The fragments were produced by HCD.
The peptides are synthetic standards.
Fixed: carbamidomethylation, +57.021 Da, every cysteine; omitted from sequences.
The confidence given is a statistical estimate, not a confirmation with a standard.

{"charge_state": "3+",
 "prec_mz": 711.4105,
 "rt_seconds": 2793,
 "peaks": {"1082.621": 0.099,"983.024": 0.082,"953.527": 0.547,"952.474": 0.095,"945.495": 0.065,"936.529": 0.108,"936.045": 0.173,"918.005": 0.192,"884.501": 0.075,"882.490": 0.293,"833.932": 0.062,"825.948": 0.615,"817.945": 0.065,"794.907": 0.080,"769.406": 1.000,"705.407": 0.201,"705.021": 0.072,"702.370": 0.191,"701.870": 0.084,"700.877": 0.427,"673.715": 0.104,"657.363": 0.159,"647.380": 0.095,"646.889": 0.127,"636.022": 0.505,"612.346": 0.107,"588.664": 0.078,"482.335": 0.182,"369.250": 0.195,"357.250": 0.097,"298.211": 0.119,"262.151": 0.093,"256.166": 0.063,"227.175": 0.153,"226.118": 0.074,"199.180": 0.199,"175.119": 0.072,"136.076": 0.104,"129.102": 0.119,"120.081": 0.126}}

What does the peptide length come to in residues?
It contains 19 residues.

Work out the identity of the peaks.
175.119	y1 +R
262.151	y2 +S
657.363	y11++
700.877	y12++ +S
769.406	y13++ +H
825.948	y14++ +L
882.490	y15++ +L
918.005	y16++ +A
612.346	y16+++
953.527	y17++ +A
636.022	y17+++
673.715	y18+++ +L
227.175	b2 +LL
298.211	b3 +A
369.250	b4 +A
482.335	b5 +L
936.045	b17++
199.180	a2
705.407	parent-H2O+++
226.118	internal PQ
256.166	internal LAA

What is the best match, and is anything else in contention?
LLAALLHSPQLVERLSESR (99%)